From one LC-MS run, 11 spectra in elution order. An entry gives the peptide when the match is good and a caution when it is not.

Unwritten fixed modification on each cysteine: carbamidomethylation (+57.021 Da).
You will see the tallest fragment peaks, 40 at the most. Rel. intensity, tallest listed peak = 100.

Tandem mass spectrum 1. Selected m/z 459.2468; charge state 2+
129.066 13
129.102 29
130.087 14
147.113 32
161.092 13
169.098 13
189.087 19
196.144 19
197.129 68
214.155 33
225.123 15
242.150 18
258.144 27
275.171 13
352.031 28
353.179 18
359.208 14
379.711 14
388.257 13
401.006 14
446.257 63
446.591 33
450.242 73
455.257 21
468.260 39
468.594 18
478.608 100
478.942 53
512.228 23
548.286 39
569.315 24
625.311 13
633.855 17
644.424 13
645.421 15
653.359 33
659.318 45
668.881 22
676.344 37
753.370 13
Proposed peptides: {"QIQCLQK": "99%"}
Formula: C38H68N12O12S | Cleavages seen: 5 of 6 | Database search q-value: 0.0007 | Organism: Mus musculus
Fragment assignments:
- 147.113: y1
- 275.171: y2
- 388.257: y3
- 548.286: y4
- 676.344: y5
- 242.150: b2
- 129.102: y1-H2O
- 130.087: y1-NH3
- 258.144: y2-NH3
- 659.318: y5-NH3
- 225.123: b2-NH3
- 353.179: b3-NH3
- 512.228: b4-H2O
- 625.311: b5-H2O
- 753.370: b6-H2O
- 214.155: a2
- 450.242: p-H2O 2+

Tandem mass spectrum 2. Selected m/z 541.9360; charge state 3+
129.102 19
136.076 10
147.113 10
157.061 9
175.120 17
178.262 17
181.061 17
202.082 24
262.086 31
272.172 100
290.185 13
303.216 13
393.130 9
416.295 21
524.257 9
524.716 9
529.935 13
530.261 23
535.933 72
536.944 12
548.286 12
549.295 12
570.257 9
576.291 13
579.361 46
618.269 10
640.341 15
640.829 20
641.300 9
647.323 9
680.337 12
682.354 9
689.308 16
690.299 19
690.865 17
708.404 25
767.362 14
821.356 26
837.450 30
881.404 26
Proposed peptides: {"ENTKDAQEEYIKR": "99%"}
Formula: C68H110N20O26 | Cleavages seen: 9 of 12 | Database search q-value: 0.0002 | Organism: Mus musculus
Fragment assignments:
- 175.120: y1
- 303.216: y2
- 416.295: y3
- 579.361: y4
- 290.185: y4 2+
- 708.404: y5
- 837.450: y6
- 576.291: y9 2+
- 640.341: y10 2+
- 690.865: y11 2+
- 682.354: y11-NH3 2+
- 570.257: b5-H2O
- 641.300: b6-H2O
- 535.933: p-H2O 3+
- 136.076: immonium Y

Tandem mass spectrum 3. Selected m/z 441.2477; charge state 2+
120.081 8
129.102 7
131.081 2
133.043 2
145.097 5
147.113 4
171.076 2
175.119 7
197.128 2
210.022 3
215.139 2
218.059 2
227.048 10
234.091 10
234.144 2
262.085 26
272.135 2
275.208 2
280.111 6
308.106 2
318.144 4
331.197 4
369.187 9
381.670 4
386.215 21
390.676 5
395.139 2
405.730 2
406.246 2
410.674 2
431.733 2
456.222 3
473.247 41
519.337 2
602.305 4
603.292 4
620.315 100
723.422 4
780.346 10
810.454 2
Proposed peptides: {"ASGFLMKK": "90%"}
Formula: C40H68N10O10S | Cleavages seen: 6 of 7 | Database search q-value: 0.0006 | Organism: Mus musculus
Fragment assignments:
- 147.113: y1
- 275.208: y2
- 406.246: y3
- 519.337: y4
- 723.422: y6
- 810.454: y7
- 405.730: y7 2+
- 129.102: y1-H2O
- 131.081: a2
- 120.081: immonium F

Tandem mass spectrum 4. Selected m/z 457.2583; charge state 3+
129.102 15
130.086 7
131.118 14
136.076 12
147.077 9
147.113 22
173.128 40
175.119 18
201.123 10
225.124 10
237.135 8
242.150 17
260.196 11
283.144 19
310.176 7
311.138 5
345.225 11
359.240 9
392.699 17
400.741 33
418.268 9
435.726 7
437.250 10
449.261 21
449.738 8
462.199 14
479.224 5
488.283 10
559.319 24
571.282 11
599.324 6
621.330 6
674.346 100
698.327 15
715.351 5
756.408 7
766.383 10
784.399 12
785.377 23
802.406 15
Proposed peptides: {"VHNCVSLATLKK": "60%", "none of these": "40%"}
Fragment assignments:
- 147.113: y1
- 237.135: b2
- 129.102: y1-H2O
- 130.086: y1-NH3

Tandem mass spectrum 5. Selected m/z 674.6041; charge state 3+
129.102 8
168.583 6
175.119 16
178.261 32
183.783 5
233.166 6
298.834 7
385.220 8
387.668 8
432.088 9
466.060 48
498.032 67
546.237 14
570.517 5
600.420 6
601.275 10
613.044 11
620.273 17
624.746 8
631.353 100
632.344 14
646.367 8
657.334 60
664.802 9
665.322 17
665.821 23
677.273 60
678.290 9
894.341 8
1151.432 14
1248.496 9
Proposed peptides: {"KGCAEMPPPCCNPDTCK": "90%"}
Formula: C79H128N24O28S5 | Cleavages seen: 6 of 16 | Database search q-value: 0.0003 | Organism: Mus musculus
Fragment assignments:
- 620.273: y5
- 894.341: y7
- 1151.432: y9
- 1248.496: y10
- 624.746: y10 2+
- 546.237: b5
- 677.273: b6
- 387.668: b7 2+
- 129.102: y1-H2O

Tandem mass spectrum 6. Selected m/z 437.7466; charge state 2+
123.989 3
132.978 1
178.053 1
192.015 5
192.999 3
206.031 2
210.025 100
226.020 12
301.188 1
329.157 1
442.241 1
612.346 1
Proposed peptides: {"VAVEELSK": "60%", "none of these": "40%"}
Fragment assignments: none made

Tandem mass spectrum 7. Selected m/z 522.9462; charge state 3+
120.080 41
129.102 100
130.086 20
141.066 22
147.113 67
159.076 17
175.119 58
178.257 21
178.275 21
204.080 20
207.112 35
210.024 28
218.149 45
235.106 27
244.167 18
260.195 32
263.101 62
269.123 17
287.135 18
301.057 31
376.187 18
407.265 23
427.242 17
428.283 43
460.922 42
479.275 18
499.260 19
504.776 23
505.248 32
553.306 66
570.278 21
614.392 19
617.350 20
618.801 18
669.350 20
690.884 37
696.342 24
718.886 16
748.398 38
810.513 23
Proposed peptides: {"ADFKPHQESVPIAK": "99%"}
Formula: C71H111N19O21 | Cleavages seen: 11 of 13 | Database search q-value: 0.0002 | Organism: Mus musculus
Fragment assignments:
- 147.113: y1
- 218.149: y2
- 428.283: y4
- 614.392: y6
- 504.776: y9 2+
- 553.306: y10 2+
- 617.350: y11 2+
- 690.884: y12 2+
- 460.922: y12 3+
- 748.398: y13 2+
- 696.342: b6
- 570.278: b10 2+
- 618.801: b11 2+
- 129.102: y1-H2O
- 130.086: y1-NH3
- 427.242: y8-H2O 2+
- 159.076: a2
- 235.106: int(DF-CO)
- 263.101: int(DF)
- 120.080: immonium F

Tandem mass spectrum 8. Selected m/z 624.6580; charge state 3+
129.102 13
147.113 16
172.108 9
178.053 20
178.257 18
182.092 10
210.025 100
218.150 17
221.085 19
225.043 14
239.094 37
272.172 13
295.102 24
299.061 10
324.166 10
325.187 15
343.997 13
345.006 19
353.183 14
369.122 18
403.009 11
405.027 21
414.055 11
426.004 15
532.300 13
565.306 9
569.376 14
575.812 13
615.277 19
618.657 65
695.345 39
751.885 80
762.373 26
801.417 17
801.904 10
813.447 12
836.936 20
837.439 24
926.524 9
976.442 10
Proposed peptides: {"QAAVLMEQERQQEIAK": "90%"}
Formula: C78H134N24O27S | Cleavages seen: 7 of 15 | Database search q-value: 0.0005 | Organism: Mus musculus
Fragment assignments:
- 147.113: y1
- 218.150: y2
- 565.306: y9 2+
- 695.345: y11 2+
- 751.885: y12 2+
- 801.417: y13 2+
- 836.936: y14 2+
- 129.102: y1-H2O
- 182.092: b2-H2O
- 353.183: b4-NH3
- 762.373: b13-H2O 2+
- 172.108: a2
- 618.657: p-H2O 3+
- 837.439: y14 2+ 13C

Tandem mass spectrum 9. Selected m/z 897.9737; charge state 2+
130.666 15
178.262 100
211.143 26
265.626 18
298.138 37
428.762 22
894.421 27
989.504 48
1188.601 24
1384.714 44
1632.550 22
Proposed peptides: {"IPAEPVAQPCIASAVGSK": "60%", "none of these": "40%"}
Fragment assignments:
- 989.504: y10
- 1188.601: y12
- 1384.714: y14
- 211.143: b2
- 298.138: int(PAE)

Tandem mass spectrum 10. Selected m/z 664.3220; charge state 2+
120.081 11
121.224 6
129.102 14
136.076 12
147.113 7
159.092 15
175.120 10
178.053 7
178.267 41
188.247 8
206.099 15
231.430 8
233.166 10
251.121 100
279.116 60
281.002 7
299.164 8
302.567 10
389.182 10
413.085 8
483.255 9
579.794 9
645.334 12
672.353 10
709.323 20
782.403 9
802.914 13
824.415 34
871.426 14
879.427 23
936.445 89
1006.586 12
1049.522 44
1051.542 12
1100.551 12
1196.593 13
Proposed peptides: {"MFIGGLSQEMSK": "99%"}
Formula: C57H94N14O18S2 | Cleavages seen: 6 of 11 | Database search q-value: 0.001 | Organism: Mus musculus
Fragment assignments:
- 147.113: y1
- 709.323: y6
- 879.427: y8
- 936.445: y9
- 1049.522: y10
- 1196.593: y11
- 279.116: b2
- 129.102: y1-H2O
- 251.121: a2
- 120.081: immonium F

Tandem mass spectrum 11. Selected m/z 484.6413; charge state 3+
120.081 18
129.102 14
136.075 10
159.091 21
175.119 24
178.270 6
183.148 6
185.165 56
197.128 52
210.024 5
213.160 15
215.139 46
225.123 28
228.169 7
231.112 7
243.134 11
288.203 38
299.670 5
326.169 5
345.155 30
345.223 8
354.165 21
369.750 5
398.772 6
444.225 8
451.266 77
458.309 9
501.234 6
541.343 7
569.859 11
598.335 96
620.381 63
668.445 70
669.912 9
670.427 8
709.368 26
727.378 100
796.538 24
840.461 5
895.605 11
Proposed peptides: {"LVTGWVKPIIIGR": "99%"}
Formula: C70H118N18O15 | Cleavages seen: 10 of 12 | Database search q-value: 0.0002 | Organism: Mus musculus
Fragment assignments:
- 175.119: y1
- 345.223: y3
- 458.309: y4
- 668.445: y6
- 796.538: y7
- 398.772: y7 2+
- 895.605: y8
- 541.343: y9 2+
- 569.859: y10 2+
- 620.381: y11 2+
- 669.912: y12 2+
- 213.160: b2
- 185.165: a2
- 345.155: int(TGW)
- 444.225: int(VTGW)
- 159.091: immonium W
Probable second peptide in the scan: ELEFYLR [z=2] - b2 243.134, y2 288.203, y3 451.266, y4 598.335, y5 727.378, y6 840.461

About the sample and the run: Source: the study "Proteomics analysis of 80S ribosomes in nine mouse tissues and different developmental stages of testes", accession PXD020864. In terms of species, the sample is from Mus musculus. Conditions of this sample: material: testis; time: adult; extract: 80S ribosome (monosome) proteins. Protease: trypsin. The fragmentation method was HCD, and the measurements were made on Orbitrap Fusion Lumos.